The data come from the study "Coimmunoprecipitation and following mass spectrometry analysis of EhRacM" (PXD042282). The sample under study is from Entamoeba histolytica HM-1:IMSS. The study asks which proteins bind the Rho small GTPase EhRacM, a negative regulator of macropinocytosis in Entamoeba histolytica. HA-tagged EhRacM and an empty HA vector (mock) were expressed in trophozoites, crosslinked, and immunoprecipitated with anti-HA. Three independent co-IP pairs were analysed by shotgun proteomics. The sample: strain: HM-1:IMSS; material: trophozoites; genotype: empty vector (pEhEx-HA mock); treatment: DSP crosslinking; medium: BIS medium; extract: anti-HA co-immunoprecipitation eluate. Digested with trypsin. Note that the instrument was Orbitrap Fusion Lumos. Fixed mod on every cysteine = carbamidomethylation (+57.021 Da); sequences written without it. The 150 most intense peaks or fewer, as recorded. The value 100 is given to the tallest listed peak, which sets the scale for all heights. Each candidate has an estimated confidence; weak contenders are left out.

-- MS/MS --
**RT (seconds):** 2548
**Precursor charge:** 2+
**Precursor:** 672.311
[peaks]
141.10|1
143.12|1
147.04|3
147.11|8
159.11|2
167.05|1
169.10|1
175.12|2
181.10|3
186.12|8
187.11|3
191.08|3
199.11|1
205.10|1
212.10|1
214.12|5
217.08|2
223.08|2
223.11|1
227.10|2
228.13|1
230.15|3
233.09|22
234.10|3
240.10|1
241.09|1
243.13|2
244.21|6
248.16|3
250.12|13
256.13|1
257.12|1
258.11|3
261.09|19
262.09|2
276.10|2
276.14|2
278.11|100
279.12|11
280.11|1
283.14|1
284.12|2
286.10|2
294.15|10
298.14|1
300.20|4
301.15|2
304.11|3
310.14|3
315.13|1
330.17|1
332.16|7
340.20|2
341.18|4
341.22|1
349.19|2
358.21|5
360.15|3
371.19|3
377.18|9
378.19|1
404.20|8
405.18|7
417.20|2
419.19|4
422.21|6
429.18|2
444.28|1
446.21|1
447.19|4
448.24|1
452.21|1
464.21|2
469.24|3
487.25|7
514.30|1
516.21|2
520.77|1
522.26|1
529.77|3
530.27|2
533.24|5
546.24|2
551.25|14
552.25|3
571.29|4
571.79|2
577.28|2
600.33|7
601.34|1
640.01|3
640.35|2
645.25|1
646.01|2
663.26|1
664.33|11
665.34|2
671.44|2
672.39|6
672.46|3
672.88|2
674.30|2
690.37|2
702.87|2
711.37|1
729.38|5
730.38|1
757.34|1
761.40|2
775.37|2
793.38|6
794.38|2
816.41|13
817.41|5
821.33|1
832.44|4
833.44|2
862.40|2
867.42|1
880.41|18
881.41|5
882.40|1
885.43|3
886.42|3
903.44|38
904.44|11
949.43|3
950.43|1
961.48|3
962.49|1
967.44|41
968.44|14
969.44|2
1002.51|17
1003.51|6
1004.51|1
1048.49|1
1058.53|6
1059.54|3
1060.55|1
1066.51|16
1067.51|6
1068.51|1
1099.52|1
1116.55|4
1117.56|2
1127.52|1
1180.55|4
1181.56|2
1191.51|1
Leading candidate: YNVSSEIEQM(ox)K - 99%
Calculated mass: 1342.6075 Da; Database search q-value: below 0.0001; Species: Entamoeba histolytica
Annotated peaks: 147.11 [y1]; 159.11 [VS-CO internal]; 169.10 [VS-H2O internal]; 186.12 [NV-CO internal]; 187.11 [VS internal]; 214.12 [NV internal]; 217.08 [SE internal]; 230.15 [y2-CH4SO]; 240.10 [EQ-H2O internal]; 243.13 [EI internal]; 250.12 [a2]; 258.11 [EQ internal]; 261.09 [b2-NH3]; 262.09 [b2-NH3 iso1]; 276.10 [QM(ox) internal]; 276.14 [y2-H2O]; 278.11 [b2]; 279.12 [b2 iso1]; 283.14 [NVS-H2O internal]; 286.10 [SSE-H2O internal]; 294.15 [y2]; 301.15 [NVS internal]; 304.11 [SSE internal]; 330.17 [SEI internal]; 349.19 [a3]; 358.21 [y3-CH4SO]; 360.15 [b3-NH3]; 371.19 [IEQ internal]; 377.18 [b3]; 378.19 [b3 iso1]; 404.20 [y3-H2O]; 405.18 [y3-NH3]; 417.20 [SSEI internal]; 422.21 [y3]; 446.21 [b4-H2O]; 447.19 [b4-NH3]; 464.21 [b4]; 487.25 [y4-CH4SO]; 533.24 [b5-H2O]; 551.25 [b5]; 552.25 [b5 iso1]; 600.33 [y5-CH4SO]; 601.34 [y5-CH4SO iso1]; 663.26 [b6-NH3]; 664.33 [y5]; 665.34 [y5 iso1]; 729.38 [y6-CH4SO]; 730.38 [y6-CH4SO iso1]; 775.37 [b7-H2O]; 793.38 [b7]; 794.38 [b7 iso1]; 816.41 [y7-CH4SO]; 817.41 [y7-CH4SO iso1]; 862.40 [y7-H2O]; 880.41 [y7]; 881.41 [y7 iso1]; 903.44 [y8-CH4SO]; 904.44 [y8-CH4SO iso1]; 949.43 [y8-H2O]; 950.43 [y8-H2O iso1]; 967.44 [y8]; 968.44 [y8 iso1]; 969.44 [y8 iso2]; 1002.51 [y9-CH4SO]; 1003.51 [y9-CH4SO iso1]; 1004.51 [y9-CH4SO iso2]; 1048.49 [y9-H2O]; 1066.51 [y9]; 1067.51 [y9 iso1]; 1068.51 [y9 iso2]; 1116.55 [y10-CH4SO]; 1117.56 [y10-CH4SO iso1]; 1180.55 [y10]; 1181.56 [y10 iso1]